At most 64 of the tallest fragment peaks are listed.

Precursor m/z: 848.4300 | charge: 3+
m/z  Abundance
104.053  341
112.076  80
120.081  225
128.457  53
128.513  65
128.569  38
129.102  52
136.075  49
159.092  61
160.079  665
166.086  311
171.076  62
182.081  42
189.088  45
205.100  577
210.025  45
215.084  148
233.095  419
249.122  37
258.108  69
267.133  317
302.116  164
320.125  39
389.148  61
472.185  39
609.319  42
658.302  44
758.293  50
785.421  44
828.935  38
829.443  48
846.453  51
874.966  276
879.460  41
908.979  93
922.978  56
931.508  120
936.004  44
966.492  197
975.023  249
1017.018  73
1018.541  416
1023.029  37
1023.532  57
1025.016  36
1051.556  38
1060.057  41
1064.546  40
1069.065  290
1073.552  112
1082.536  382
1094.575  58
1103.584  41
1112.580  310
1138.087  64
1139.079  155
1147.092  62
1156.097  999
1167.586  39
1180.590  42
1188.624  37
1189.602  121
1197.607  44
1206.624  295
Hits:
1. MTSSTSSIGGISSRARLLQDDITF: 99%
PTMs: none; Formula: C106H179N31O39S; Precursor mass error: -0.6 ppm; Explained intensity: 72%; Taxon: Homo sapiens; Neutral mass: 2542.268 Da; Stretches of unproven order: G10-D20
Peaks accounted for:
166.086,y1
267.133,y2
846.453,y15 2+
874.966,y16 2+
931.508,y17 2+
975.023,y18 2+
1018.541,y19 2+
1069.065,y20 2+
1112.580,y21 2+
1156.097,y22 2+
1206.624,y23 2+
233.095,b2
320.125,b3
1025.016,b20 2+
1082.536,b21 2+
1139.079,b22 2+
1189.602,b23 2+
249.122,y2-H2O
1060.057,y20-H2O 2+
1147.092,y22-H2O 2+
1197.607,y23-H2O 2+
215.084,b2-H2O
302.116,b3-H2O
389.148,b4-H2O
1180.590,b23-H2O 2+
205.100,a2
171.076,internal TS-H2O
189.088,internal TS
104.053,M immonium
120.081,F immonium

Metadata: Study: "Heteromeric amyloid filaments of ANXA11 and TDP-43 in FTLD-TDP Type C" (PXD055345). Source species: Homo sapiens. Protease: chymotrypsin. These are HCD spectra acquired on Q Exactive Plus.